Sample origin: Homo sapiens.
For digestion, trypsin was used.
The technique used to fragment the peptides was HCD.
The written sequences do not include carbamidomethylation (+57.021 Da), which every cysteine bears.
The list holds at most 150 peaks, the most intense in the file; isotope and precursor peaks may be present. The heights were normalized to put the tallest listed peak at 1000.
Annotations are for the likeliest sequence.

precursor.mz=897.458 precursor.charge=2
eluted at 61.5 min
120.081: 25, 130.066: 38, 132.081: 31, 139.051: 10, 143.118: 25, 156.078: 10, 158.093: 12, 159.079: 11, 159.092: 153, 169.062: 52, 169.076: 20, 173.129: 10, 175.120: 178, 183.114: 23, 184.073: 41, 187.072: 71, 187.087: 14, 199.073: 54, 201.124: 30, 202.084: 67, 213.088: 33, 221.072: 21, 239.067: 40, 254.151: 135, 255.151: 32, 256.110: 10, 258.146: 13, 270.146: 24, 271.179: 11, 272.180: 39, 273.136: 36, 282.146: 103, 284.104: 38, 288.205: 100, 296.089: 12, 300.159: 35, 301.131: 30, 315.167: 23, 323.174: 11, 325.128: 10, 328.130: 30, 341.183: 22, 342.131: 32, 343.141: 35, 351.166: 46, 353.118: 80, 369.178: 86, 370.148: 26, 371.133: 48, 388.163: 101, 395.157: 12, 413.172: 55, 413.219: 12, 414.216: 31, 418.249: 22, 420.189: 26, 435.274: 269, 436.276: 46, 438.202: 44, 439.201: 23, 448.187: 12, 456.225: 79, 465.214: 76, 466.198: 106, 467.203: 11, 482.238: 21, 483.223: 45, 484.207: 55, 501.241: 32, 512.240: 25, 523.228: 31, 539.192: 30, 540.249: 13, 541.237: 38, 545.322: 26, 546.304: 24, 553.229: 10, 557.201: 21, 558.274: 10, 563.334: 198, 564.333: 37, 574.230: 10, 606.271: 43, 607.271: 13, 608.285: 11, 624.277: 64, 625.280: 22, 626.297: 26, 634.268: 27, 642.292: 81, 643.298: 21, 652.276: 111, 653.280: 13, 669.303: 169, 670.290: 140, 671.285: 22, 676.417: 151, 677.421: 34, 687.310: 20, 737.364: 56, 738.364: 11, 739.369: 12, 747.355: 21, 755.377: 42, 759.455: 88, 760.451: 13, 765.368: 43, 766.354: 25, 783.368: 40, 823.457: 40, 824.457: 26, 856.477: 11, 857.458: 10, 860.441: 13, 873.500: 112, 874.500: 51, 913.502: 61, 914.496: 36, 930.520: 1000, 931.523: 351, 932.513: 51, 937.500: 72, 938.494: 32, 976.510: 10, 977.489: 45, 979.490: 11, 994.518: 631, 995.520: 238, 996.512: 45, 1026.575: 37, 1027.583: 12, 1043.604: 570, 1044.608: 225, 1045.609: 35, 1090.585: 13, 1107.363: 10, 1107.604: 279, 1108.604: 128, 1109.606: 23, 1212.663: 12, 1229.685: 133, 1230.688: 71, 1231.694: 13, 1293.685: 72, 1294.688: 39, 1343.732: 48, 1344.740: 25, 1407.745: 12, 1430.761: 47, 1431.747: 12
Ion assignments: 175.120 is y1, 288.205 is y2, 435.274 is y3, 563.334 is y4, 676.417 is y5, 823.457 is y6, 937.500 is y7, 994.518 is y8, 1107.604 is y9, 1293.685 is y10, 187.072 is b2, 300.159 is b3, 687.310 is b6, 158.093 is y1-NH3, 271.179 is y2-NH3, 418.249 is y3-NH3, 545.322 is y4-H2O, 546.304 is y4-NH3, 759.455 is y6-CH4SO, 873.500 is y7-CH4SO, 930.520 is y8-CH4SO, 977.489 is y8-NH3, 1043.604 is y9-CH4SO, 1090.585 is y9-NH3, 1229.685 is y10-CH4SO, 1343.732 is y11-CH4SO, 1430.761 is y12-CH4SO, 739.369 is y12-NH3 2+, 169.062 is b2-H2O, 282.146 is b3-H2O, 369.178 is b4-H2O, 483.223 is b5-H2O, 484.207 is b5-NH3, 669.303 is b6-H2O, 670.290 is b6-NH3, 783.368 is b7-NH3, 159.079 is a2, 173.129 is int. IS-CO, 183.114 is int. IS-H2O, 184.073 is int. SN-H2O, 201.124 is int. IS, 202.084 is int. SN, 258.146 is int. GIS, 273.136 is int. NW-CO, 301.131 is int. NW, 315.167 is int. ISN, 388.163 is int. SNW, 414.216 is int. NWL, 120.081 is F immonium, 159.092 is W immonium, 436.276 is y3 iso1, 564.333 is y4 iso1, 677.421 is y5 iso1, 824.457 is y6 iso1, 874.500 is y7-CH4SO iso1, 931.523 is y8-CH4SO iso1, 995.520 is y8 iso1, 1044.608 is y9-CH4SO iso1, 1045.609 is y9-CH4SO iso2, 1108.604 is y9 iso1, 1109.606 is y9 iso2, 1230.688 is y10-CH4SO iso1, 1231.694 is y10-CH4SO iso2, 1294.688 is y10 iso1, 1344.740 is y11-CH4SO iso1
Peptide call: EGISNWLGNM(ox)LQFLR [99%]
Bonds covered: 12 of 14
Protein match: 7-alpha-hydroxycholest-4-en-3-one 12-alpha-hydroxylase (CYP8B1, Q9UNU6)
Species: Homo sapiens
Precursor neutral mass: 1792.901 Da
Residues whose order the peaks leave open: E1-G2, S4-N5